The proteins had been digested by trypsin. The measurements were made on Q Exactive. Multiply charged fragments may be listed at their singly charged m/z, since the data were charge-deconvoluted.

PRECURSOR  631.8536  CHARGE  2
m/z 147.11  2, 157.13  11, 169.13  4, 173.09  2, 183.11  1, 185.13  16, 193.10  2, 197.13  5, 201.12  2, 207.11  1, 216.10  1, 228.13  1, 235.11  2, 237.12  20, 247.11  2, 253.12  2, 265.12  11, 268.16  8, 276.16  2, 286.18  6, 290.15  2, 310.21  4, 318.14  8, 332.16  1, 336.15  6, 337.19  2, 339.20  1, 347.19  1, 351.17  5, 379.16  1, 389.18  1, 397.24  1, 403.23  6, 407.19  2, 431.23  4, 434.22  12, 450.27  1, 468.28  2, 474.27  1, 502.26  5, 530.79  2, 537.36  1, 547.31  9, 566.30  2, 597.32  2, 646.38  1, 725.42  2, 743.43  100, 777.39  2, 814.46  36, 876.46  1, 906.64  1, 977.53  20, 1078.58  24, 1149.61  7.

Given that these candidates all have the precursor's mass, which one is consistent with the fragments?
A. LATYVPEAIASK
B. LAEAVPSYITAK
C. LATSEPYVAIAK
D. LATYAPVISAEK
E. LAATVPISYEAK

LATYAPVISAEK, candidate D. Per candidate, the matched b and y ions number 7 for A, 4 for B, 6 for C, 13 for D and 5 for E.

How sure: 99%
Peak annotations: 743.43 is y7, 814.46 is y8, 1078.58 is y10, 977.53 is y9, 237.12 is int. TY-CO, 185.13 is b2, 434.22 is y4, 265.12 is int. TY, 157.13 is a2, 547.31 is y5, 318.14 is int. ATY-H2O, 268.16 is b3-H2O, 1149.61 is y11, 336.15 is int. ATY, 286.18 is b3, 197.13 is int. PV, 502.26 is b5-H2O, 431.23 is b4-H2O, 310.21 is int. PVI, 169.13 is int. PV-CO, 407.19 is int. ATYA, 247.11 is int. TY-H2O, 235.11 is int. YA, 566.30 is y11-H2O 2+, 173.09 is int. AT, 276.16 is y2, 530.79 is y10-H2O 2+, 147.11 is y1, 597.32 is int. PVISAE, 725.42 is y7-H2O, 468.28 is int. PVISA, 201.12 is int. IS, 646.38 is y6, 183.11 is int. IS-H2O, 347.19 is y3, 397.24 is int. PVIS, 207.11 is int. YA-CO, 332.16 is int. YAP